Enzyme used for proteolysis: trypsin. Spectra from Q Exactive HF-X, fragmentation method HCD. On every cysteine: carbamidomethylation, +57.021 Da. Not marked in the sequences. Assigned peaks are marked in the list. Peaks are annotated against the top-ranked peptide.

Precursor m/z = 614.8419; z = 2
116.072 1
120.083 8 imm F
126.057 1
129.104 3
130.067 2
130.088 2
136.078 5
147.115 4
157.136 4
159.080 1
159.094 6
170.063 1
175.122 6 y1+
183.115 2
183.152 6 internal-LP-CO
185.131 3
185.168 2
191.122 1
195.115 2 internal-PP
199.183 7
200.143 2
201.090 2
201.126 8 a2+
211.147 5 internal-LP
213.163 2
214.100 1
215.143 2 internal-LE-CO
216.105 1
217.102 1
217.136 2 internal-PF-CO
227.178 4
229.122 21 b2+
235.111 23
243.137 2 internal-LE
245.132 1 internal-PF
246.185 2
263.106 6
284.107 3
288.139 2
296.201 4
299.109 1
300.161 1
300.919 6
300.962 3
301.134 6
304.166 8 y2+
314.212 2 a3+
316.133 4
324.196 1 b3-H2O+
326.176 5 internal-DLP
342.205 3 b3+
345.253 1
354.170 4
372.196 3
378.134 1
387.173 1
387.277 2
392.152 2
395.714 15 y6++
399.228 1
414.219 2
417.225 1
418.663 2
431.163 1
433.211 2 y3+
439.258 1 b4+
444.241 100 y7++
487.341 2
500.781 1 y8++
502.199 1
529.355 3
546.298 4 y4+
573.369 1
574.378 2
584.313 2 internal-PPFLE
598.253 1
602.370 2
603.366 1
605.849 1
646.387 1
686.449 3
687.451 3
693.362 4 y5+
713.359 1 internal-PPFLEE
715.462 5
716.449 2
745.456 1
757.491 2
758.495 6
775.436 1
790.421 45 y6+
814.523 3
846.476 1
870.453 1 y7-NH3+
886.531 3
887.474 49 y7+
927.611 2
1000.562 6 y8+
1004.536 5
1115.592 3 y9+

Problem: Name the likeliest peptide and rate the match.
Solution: LDLPPFLEER
Conf.: 99%

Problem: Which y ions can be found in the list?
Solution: y1, y2, y3, y4, y5, y6, y7, y8 and y9.

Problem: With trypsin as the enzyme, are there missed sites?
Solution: The peptide contains none.